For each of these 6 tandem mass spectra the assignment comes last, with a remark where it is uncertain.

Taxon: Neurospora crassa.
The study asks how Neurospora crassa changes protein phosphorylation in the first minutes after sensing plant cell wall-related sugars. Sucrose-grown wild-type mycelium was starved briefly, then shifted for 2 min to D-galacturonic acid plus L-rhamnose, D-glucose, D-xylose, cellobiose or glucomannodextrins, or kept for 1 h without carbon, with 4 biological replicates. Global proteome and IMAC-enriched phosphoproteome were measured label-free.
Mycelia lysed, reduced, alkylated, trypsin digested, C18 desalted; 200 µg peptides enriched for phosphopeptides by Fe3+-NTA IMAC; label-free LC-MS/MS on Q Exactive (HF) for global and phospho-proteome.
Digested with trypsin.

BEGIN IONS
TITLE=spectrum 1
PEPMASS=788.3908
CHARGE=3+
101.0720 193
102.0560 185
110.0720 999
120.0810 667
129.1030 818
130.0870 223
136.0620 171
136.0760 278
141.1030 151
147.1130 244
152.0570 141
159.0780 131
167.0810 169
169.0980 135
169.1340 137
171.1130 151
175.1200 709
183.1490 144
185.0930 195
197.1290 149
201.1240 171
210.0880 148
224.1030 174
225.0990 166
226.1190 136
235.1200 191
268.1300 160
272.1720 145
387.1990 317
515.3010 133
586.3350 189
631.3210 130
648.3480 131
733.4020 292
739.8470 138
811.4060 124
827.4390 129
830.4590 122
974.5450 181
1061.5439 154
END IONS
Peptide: ASS[Phospho]PTSLQASHLQQLFAKPDR as its M+1 isotope
Estimated confidence: 0.45
Alternatives: ASSPTSLQAS[Phospho]HLQQLFAKPDR as its M+1 isotope 0.20; ASSPTS[Phospho]LQASHLQQLFAKPDR as its M+1 isotope 0.10; ASSPT[Phospho]SLQASHLQQLFAKPDR as its M+1 isotope 0.10
Explained peaks for the first candidate: imm Q (101.07), imm H (110.07), imm F (120.08), b2 (159.08), y1 (175.12), y3 (387.20), y4 (515.30), y5 (586.34), y6 (733.40), y8 (974.55)

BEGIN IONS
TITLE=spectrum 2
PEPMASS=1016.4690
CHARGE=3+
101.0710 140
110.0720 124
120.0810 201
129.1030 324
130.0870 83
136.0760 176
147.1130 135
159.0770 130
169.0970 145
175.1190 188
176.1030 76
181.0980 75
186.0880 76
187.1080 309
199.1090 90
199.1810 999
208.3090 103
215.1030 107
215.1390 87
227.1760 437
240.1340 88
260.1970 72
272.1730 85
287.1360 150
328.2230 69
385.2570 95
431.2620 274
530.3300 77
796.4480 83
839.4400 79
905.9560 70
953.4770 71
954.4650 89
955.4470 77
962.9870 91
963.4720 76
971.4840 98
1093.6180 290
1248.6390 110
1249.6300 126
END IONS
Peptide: LITGQSSGLMGHGGPTSMYTNGGGS[Phospho]SVGNIK as its M+2 isotope
Estimated confidence: 0.30
Alternatives: LITGQSSGLMGHGGPTSMYTNGGGSS[Phospho]VGNIK as its M+2 isotope 0.20; LITGQSSGLMGHGGPTSMYT[Phospho]NGGGSSVGNIK as its M+2 isotope 0.05
Explained peaks for the first candidate: imm Q (101.07), imm H (110.07), y1-H2O (129.10), y1-NH3 (130.09), imm Y (136.08), y1 (147.11), internal TG (159.08), internal SV-H2O (169.10), internal PT-H2O (181.10), internal GQ (186.09), internal SV (187.11), internal PT (199.11), a2 (199.18), internal IT (215.14), b2 (227.18), y2 (260.20), internal TGQ (287.14), b3 (328.22), y4 (431.26), y5 (530.33), b10-NH3 (971.48)

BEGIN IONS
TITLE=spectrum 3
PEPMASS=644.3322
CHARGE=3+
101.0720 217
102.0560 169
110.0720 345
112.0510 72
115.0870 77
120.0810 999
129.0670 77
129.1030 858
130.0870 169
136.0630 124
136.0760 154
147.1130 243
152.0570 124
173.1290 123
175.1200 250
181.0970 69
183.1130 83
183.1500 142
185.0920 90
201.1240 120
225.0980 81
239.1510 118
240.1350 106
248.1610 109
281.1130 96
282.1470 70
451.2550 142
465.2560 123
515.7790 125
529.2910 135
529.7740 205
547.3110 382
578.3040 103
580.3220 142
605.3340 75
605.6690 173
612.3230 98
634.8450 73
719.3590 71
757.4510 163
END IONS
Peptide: QKLDRVS[Phospho]HEPIPTTTK as its M+1 isotope
Estimated confidence: 0.90
Formula: C80H137N24O29P
Calculated monoisotopic mass: 1928.9721 Da
Matched intensity: 57%
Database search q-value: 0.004
Explained peaks: a1 (101.07), imm E (102.06), imm H (110.07), b2-H2O++ (120.08), y1-H2O (129.10), y1-NH3 (130.09), y1 (147.11), b2-H2O (239.15), b2-NH3 (240.14), y2 (248.16), y5-H2O (529.29), y5 (547.31), y7 (757.45)

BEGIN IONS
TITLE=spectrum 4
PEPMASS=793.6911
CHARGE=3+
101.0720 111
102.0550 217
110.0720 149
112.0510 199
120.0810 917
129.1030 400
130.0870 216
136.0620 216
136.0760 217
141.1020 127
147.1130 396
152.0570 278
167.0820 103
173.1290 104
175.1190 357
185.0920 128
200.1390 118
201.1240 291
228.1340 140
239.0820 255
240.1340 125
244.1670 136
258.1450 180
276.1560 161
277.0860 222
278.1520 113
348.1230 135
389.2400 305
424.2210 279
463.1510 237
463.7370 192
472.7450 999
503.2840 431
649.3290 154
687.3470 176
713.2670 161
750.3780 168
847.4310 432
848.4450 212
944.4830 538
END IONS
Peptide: S[Phospho]SSGLSDTLAGSSGFPPTSSGSVGR as its M+1 isotope
Estimated confidence: 0.15
Alternatives: SSS[Phospho]GLSDTLAGSSGFPPTSSGSVGR as its M+1 isotope 0.10; SS[Phospho]SGLSDTLAGSSGFPPTSSGSVGR as its M+1 isotope 0.10; SSSGLS[Phospho]DTLAGSSGFPPTSSGSVGR as its M+1 isotope 0.10
Explained peaks for the first candidate: imm F (120.08), y1 (175.12), internal SGL-H2O (240.13), internal SGL (258.15), y9++ (424.22), y10-H2O++ (463.74), y10++ (472.75), y7 (649.33), y8 (750.38), y9 (847.43), y10 (944.48)

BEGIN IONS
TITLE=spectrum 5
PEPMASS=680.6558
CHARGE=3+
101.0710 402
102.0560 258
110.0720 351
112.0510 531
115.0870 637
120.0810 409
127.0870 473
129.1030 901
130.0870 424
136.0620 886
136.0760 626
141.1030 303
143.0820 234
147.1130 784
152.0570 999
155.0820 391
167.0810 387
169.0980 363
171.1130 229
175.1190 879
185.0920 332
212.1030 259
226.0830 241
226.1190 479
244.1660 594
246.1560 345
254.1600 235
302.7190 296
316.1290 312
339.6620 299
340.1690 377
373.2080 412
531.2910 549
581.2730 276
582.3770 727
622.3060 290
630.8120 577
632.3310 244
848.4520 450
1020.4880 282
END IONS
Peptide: no reliable match

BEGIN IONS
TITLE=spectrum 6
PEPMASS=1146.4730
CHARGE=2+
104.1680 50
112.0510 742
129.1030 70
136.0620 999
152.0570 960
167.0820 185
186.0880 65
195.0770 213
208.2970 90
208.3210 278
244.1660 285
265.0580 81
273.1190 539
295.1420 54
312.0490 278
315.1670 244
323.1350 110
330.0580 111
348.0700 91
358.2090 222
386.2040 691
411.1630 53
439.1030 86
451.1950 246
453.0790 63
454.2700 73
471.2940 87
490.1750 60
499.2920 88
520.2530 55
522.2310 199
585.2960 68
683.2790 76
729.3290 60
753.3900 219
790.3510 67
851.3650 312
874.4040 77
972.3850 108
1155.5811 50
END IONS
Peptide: ISNAIPS[Phospho]PQQASS[Phospho]PAGSQS[Phospho]PK
Estimated confidence: 0.60
Alternatives: ISNAIPS[Phospho]PQQAS[Phospho]SPAGSQS[Phospho]PK 0.20; ISNAIPSPQQAS[Phospho]S[Phospho]PAGSQS[Phospho]PK 0.05
Explained peaks for the first candidate: y1-H2O (129.10), y2 (244.17), internal SNA (273.12), b3 (315.17), a4 (358.21), b4 (386.20), y3 (411.16), a5 (471.29), b5 (499.29), y6-H3PO4 (585.30), y6 (683.28), y8-H3PO4 (753.39), y8 (851.37)